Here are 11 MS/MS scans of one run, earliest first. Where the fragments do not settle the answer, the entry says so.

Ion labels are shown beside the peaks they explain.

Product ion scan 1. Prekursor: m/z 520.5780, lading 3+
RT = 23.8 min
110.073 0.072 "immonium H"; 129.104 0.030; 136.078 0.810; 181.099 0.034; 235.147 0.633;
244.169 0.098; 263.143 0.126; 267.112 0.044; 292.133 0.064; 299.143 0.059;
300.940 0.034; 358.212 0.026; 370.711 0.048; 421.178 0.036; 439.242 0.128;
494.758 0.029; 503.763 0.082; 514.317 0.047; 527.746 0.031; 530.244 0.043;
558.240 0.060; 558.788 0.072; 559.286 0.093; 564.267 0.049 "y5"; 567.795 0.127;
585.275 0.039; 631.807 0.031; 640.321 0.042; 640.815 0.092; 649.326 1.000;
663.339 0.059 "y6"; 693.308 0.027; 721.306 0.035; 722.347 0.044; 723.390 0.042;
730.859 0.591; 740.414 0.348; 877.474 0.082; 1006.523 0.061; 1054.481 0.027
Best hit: NHENTDSVVSNDTK (tentative)
Neutral mass: 1558.712 Da

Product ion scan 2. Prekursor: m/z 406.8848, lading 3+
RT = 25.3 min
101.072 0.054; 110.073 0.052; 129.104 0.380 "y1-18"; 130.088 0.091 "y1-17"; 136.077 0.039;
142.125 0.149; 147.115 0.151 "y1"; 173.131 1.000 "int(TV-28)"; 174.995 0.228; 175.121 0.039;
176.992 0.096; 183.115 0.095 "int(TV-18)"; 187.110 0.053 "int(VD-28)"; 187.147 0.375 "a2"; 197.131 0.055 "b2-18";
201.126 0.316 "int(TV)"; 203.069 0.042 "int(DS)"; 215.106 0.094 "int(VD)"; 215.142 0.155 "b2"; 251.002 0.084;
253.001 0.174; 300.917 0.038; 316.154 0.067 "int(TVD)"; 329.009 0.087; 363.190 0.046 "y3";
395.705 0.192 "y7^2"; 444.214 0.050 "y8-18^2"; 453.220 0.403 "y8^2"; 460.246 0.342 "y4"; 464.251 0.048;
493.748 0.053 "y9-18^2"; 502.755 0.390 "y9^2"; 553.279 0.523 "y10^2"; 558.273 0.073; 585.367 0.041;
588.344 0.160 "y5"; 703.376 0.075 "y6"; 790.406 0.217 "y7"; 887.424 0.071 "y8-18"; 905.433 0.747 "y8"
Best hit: ITVDSDKPSEK (firm)
Share of listed intensity explained: 84% | Neutral mass: 1217.633 Da | Residues the ladder does not order: S9-E10

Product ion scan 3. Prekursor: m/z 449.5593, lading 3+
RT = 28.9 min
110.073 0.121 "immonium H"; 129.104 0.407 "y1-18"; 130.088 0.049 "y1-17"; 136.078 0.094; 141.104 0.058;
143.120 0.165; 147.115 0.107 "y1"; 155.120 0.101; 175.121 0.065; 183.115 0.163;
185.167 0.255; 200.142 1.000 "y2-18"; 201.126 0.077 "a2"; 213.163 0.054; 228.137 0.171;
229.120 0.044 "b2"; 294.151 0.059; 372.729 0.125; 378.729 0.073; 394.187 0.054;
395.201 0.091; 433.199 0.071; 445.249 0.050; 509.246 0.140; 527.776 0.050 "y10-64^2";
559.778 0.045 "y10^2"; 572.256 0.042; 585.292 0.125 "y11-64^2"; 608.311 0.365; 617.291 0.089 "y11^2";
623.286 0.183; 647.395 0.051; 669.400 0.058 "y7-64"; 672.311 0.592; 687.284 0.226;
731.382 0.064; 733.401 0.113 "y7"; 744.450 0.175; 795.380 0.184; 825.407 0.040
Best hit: LDTM[+15.9949]HPSM[+15.9949]LAAK (good)
Share of listed intensity explained: 38% | Neutral mass: 1345.656 Da | Residues the ladder does not order: T3-H5, P6-A11

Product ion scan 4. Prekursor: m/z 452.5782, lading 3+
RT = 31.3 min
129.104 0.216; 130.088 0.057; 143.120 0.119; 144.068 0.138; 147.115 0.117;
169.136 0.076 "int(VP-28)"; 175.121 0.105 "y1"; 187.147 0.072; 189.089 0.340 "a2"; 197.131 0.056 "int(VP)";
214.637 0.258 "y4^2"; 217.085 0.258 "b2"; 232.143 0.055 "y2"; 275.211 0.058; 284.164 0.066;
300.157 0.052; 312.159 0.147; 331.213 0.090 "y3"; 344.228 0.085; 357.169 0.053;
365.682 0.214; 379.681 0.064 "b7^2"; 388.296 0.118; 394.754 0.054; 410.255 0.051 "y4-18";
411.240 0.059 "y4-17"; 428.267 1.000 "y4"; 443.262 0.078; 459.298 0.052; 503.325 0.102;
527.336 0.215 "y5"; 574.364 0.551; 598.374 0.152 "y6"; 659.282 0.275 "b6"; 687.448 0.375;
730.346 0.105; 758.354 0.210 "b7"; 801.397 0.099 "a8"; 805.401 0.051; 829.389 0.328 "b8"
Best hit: TDRDGNVAVPVGR (firm)
Share of listed intensity explained: 56% | Neutral mass: 1354.713 Da | Residues the ladder does not order: T1-D2, R3-N6

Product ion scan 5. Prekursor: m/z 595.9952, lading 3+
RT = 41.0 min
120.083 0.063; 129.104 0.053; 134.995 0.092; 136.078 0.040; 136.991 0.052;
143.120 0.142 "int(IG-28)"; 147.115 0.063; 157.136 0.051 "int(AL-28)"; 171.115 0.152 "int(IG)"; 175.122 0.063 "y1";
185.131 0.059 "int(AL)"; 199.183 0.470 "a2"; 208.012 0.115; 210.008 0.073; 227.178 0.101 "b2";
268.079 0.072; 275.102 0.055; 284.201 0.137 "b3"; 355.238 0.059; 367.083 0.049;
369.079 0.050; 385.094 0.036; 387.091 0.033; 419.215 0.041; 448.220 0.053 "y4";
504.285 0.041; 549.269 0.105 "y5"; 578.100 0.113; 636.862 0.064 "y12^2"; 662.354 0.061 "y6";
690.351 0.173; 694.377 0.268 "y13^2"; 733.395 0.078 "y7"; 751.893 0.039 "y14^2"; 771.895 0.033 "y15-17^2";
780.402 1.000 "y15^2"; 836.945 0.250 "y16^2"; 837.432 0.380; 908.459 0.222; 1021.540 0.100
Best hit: IIGDDRVQGVALTGSER (firm)
Share of listed intensity explained: 61% | Neutral mass: 1784.964 Da | Residues the ladder does not order: R6-V10, G14-E16

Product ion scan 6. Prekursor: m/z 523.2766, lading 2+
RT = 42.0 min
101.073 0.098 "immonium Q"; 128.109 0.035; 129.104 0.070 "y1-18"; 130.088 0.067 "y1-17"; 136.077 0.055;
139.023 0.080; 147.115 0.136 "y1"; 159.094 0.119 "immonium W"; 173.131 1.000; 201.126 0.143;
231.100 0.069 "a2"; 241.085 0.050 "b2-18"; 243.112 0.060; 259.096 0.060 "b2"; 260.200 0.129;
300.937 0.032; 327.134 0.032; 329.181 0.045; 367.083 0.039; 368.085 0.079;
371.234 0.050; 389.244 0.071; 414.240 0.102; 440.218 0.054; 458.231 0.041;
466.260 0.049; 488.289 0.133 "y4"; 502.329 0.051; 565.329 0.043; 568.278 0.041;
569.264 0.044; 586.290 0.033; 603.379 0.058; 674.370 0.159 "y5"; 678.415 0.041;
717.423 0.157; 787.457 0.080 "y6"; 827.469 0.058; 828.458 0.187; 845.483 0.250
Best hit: EELWNQVK (firm)
Share of listed intensity explained: 25% | Neutral mass: 1044.539 Da | Residues the ladder does not order: N5-V7
Probable second peptide in the scan: SIQNTLEIK (2+), giving b2 201.126, y2 260.200, y3 389.244, y4 502.329, y5 603.379, y6 717.423, y7 845.483

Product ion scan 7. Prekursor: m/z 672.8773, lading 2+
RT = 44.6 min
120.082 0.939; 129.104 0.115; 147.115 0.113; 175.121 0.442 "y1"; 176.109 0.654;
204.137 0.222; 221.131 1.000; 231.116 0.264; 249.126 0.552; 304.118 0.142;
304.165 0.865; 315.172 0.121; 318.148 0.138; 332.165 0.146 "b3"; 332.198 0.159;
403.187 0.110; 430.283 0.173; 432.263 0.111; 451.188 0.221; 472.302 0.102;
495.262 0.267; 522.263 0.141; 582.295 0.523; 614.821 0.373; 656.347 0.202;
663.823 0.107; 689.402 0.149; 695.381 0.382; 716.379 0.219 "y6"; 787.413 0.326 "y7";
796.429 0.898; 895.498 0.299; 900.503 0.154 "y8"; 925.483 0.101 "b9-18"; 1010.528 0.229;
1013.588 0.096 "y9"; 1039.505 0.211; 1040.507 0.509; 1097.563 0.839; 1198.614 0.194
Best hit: LAM[+15.9949]LLAGQENIR (good)
Share of listed intensity explained: 12% | Neutral mass: 1343.740 Da | Residues the ladder does not order: L1-M3, G7-I11
Probable second peptide in the scan: FTSDVTLSYQGK (2+), giving y1 147.115, y2 204.137, b2 249.126, y3 332.198, b4 451.188, y4 495.262, y5 582.295, y6 695.381, y7 796.429, y8 895.498, y9 1010.528, y10 1097.563, y11 1198.614

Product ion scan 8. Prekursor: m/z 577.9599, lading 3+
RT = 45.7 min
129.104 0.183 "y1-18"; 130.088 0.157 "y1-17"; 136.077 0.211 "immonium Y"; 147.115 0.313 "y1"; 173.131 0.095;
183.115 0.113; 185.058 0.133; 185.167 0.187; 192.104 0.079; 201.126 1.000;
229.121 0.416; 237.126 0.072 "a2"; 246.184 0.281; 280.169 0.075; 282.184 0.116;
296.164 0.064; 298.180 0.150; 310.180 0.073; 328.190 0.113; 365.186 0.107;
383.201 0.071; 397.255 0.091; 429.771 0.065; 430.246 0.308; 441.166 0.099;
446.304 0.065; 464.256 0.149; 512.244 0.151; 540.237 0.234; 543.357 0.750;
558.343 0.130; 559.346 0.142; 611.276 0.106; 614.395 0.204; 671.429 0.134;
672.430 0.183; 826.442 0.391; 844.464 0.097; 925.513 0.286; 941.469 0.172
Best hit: YTGTTIDVYNWDRK (tentative)
Neutral mass: 1730.858 Da

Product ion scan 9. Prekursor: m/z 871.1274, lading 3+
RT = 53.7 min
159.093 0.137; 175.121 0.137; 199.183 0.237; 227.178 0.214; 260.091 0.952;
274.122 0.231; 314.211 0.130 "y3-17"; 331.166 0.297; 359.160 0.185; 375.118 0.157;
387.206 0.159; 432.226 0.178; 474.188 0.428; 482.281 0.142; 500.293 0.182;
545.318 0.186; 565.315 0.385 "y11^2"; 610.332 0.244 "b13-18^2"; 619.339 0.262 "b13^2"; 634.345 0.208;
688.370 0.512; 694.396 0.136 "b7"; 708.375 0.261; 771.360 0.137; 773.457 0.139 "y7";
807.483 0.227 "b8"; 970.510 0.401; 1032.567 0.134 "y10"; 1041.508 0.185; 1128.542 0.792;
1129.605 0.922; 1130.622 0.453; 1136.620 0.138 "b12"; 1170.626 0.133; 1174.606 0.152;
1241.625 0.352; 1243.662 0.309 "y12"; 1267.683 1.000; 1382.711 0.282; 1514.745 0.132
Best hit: SLGVHTVISGGQTMNPSTADIVDAIK (good)
Share of listed intensity explained: 18% | Neutral mass: 2610.360 Da | Residues the ladder does not order: S1-V7, S9-Q12, S17-A19, D20-K26
Probable second peptide in the scan: SGDVDPSLVYYIQER (2+), giving y1 175.121, b3 260.091, b4 359.160, y3 432.226, b5 474.188, y5 708.375, b8 771.360, y7 970.510, y9 1170.626, y10 1267.683, y11 1382.711

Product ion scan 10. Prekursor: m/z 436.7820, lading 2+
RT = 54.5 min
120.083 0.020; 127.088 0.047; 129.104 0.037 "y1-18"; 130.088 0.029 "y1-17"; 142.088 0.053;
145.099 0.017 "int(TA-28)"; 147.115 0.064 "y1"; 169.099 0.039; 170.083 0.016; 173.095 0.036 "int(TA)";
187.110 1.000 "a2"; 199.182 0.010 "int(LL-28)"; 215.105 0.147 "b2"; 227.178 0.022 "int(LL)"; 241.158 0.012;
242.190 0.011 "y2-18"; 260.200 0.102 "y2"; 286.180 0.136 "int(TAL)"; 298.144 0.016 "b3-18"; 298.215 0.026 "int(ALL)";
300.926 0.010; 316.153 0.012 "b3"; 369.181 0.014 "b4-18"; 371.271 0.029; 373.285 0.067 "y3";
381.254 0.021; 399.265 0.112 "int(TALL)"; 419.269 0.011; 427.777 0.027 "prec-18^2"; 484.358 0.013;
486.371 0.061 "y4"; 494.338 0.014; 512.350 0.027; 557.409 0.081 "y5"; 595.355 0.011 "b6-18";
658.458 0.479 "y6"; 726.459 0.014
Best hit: DVTALLLK (firm)
Share of listed intensity explained: 89% | Neutral mass: 871.549 Da | Residues the ladder does not order: D1-V2

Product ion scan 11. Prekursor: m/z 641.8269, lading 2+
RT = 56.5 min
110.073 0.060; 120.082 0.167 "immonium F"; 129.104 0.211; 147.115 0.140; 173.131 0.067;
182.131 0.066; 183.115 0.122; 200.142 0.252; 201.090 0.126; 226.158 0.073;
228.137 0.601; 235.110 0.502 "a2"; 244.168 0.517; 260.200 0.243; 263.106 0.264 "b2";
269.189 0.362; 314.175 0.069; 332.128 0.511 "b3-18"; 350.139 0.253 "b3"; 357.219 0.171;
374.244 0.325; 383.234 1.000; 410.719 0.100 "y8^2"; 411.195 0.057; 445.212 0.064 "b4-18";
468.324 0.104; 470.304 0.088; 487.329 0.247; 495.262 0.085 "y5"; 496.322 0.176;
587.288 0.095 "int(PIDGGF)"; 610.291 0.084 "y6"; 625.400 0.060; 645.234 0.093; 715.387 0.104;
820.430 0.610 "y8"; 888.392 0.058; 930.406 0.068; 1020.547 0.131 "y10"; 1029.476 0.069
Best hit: DFSLPIDGGFKS (good)
Share of listed intensity explained: 34% | Neutral mass: 1281.639 Da | Residues the ladder does not order: D1-F2, P5-I6, G8-S12

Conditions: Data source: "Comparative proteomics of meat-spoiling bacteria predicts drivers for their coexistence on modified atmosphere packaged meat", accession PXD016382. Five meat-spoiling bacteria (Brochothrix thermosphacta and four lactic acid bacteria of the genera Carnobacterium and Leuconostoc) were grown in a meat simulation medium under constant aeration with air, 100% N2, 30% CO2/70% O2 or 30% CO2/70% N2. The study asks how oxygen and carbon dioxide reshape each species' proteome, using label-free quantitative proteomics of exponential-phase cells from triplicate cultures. Sample conditions: material: bacterial cells; medium: meat simulation medium; time: exponential growth phase. The digesting enzyme was trypsin. MS2 spectra: HCD, acquired on Q Exactive HF-X.